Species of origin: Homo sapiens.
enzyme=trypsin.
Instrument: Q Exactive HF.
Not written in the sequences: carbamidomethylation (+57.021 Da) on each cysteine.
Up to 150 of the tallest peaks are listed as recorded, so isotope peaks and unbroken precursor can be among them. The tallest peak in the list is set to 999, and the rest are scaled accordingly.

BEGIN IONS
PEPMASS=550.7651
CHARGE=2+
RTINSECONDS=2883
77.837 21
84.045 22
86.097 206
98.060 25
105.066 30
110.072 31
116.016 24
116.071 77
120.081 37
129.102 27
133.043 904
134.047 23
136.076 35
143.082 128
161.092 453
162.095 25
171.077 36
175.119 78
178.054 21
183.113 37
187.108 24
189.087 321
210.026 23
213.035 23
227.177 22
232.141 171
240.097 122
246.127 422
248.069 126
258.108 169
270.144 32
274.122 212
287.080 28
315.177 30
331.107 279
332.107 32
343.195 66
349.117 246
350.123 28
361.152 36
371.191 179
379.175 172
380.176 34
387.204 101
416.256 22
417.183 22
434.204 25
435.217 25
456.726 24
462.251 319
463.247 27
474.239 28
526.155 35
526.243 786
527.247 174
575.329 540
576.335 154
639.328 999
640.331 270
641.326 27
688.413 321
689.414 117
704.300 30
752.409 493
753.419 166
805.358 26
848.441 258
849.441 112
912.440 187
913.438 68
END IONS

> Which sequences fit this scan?
TSCLLFM[Oxidation]GR
Chance of being right: 99%

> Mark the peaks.
86.097 Imm-L/I
120.081 Imm-F
133.043 Imm-C(cam)
134.047 Imm-C(cam) isotope
161.092 a(2)
162.095 a(2) isotope
171.077 b(2)-H2O
175.119 y(1)
189.087 b(2)
232.141 y(2)
246.127 internal CL-CO
248.069 internal SC
274.122 internal CL
315.177 y(3)-CH4SO
331.107 b(3)-H2O
332.107 b(3)-H2O isotope
349.117 b(3)
350.123 b(3) isotope
361.152 internal SCL
379.175 y(3)
380.176 y(3) isotope
387.204 internal CLL
456.726 y(7) 2+
474.239 internal SCLL
526.243 y(4)
527.247 y(4) isotope
575.329 y(5)-CH4SO
576.335 y(5)-CH4SO isotope
639.328 y(5)
640.331 y(5) isotope
688.413 y(6)-CH4SO
689.414 y(6)-CH4SO isotope
752.409 y(6)
753.419 y(6) isotope
848.441 y(7)-CH4SO
849.441 y(7)-CH4SO isotope
912.440 y(7)
913.438 y(7) isotope

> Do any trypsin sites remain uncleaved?
No, none.